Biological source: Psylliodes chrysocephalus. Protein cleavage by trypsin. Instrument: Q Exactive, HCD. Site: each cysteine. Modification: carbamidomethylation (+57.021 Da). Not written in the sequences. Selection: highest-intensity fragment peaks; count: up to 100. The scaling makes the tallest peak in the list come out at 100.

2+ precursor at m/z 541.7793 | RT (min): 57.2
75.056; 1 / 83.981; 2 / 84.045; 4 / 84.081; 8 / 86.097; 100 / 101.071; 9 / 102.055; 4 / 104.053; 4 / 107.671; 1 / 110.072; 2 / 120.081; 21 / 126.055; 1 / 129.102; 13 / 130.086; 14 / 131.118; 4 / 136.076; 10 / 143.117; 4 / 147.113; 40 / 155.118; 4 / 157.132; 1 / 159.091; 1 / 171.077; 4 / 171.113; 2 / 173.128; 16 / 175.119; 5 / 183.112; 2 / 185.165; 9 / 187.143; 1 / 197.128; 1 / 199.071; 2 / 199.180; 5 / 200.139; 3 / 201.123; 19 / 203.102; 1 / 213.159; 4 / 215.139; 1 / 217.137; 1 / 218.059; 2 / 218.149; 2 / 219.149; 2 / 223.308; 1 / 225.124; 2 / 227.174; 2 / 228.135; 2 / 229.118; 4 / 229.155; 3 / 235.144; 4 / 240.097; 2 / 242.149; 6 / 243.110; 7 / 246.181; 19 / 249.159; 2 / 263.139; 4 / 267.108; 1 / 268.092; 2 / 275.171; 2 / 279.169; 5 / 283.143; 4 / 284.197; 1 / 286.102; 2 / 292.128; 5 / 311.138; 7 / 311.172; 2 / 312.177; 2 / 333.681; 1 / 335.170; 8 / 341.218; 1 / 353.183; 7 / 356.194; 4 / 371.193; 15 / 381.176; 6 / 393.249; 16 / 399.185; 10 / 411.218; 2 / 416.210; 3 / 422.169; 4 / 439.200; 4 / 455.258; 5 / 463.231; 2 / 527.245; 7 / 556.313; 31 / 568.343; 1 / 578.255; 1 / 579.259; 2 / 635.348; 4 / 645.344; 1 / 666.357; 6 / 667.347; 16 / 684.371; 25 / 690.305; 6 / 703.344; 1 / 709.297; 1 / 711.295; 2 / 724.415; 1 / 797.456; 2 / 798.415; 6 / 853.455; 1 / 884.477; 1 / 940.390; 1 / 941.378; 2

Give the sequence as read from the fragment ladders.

At charge 2+, a precursor m/z of 541.7793 gives a neutral mass of 1081.544 Da.

y-ion ladder, read starting at the C-terminus, from H2O plus a proton (19.018):
y1 147.113: +128.095 = K
y2 246.181: +99.068 = V
y3 393.249: +147.068 = F
y4 556.313: +163.064 = Y
y5 684.371: +128.058 = Q
y6 797.456: +113.085 = L/I
y7 884.477: +87.021 = S
From the last y ion to the intact peptide (MH+): 198.07 = an unresolved gap

b series, read from the N-terminus, beginning at a proton (1.007):
b 199.071: +198.064 = an unresolved gap
b 286.102: +87.031 = S
b 399.185: +113.083 = L/I
b 527.245: +128.060 = Q
b 690.305: +163.060 = Y
Gap between the last b ion and the whole peptide (MH+, less water): 374.24 = an unresolved gap

Putting the steps together: <198.064>SLQYFVK. This is not a full sequence. L stands for leucine or isoleucine, which have the same mass.

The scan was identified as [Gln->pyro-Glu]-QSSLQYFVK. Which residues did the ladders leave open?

Gap 198.064 -> [Gln->pyro-Glu]-QS (198.064)
The peptide's calculated mass is 1081.544 Da.

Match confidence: very high
Peaks accounted for: 84.045 -> a1, 84.081 -> K-NH3 immonium, 86.097 -> L/I immonium, 101.071 -> Q immonium, 120.081 -> F immonium, 129.102 -> y1-H2O, 130.086 -> y1-NH3, 136.076 -> Y immonium, 147.113 -> y1, 171.077 -> a2, 173.128 -> SL-CO internal, 183.112 -> SL-H2O internal, 199.071 -> b2, 201.123 -> SL internal, 229.155 -> y2-NH3, 242.149 -> LQ internal, 246.181 -> y2, 268.092 -> b3-H2O, 283.143 -> YF-CO internal, 286.102 -> b3, 292.128 -> QY internal, 311.138 -> YF internal, 371.193 -> a4, 381.176 -> b4-H2O, 393.249 -> y3, 399.185 -> b4, 416.210 -> SSLQ internal, 439.200 -> QYF internal, 527.245 -> b5, 556.313 -> y4, 667.347 -> y5-NH3, 684.371 -> y5, 690.305 -> b6, 797.456 -> y6, 884.477 -> y7
Looks chimeric with: VINQILTEMDGMGAK/3 at m/z 540.61, with 213.159 -> b2, 218.149 -> y2, 275.171 -> y3, 455.258 -> b4, 463.231 -> y5, 568.343 -> b5, 578.255 -> y6, 709.297 -> y7